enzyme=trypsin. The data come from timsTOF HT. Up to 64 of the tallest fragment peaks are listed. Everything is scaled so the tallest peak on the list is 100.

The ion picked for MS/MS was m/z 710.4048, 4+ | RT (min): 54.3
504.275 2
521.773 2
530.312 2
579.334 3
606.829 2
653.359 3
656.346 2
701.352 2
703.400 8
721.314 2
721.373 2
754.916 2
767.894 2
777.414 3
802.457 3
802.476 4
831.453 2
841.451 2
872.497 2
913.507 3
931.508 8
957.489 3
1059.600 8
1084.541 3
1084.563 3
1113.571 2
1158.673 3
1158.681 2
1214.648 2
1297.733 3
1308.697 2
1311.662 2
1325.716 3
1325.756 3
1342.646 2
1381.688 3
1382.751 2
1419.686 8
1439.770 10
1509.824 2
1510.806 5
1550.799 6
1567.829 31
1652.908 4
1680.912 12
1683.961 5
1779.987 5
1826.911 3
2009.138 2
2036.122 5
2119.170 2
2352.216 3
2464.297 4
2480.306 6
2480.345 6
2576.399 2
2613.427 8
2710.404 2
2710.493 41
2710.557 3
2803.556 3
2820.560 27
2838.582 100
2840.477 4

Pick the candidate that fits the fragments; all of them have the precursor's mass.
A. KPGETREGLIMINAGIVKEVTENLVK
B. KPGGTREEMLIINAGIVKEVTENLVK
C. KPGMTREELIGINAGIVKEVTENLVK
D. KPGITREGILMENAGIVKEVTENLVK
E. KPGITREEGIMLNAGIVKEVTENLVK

Option C, KPGMTREELIGINAGIVKEVTENLVK.

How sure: 99%
Assigned peaks: b14+++ = 504.275, b9++ = 521.773, y9++ = 530.312, b11++ = 606.829, b6-H2O+ = 653.359, y6+ = 703.400, y7+ = 802.476, y8-H2O+ = 913.507, y8+ = 931.508, y9+ = 1059.600, y10+ = 1158.673, a12+ = 1297.733, b12-NH3+ = 1308.697, b12+ = 1325.716, b13+ = 1439.770, b14+ = 1510.806, b15-NH3+ = 1550.799, b15+ = 1567.829, a16+ = 1652.908, b16+ = 1680.912, y16+ = 1683.961, b17+ = 1779.987, b20-NH3+ = 2119.170, b23+ = 2480.306, b24-NH3+ = 2576.399, y24+ = 2613.427, y25+ = 2710.493, precursor+ = 2838.582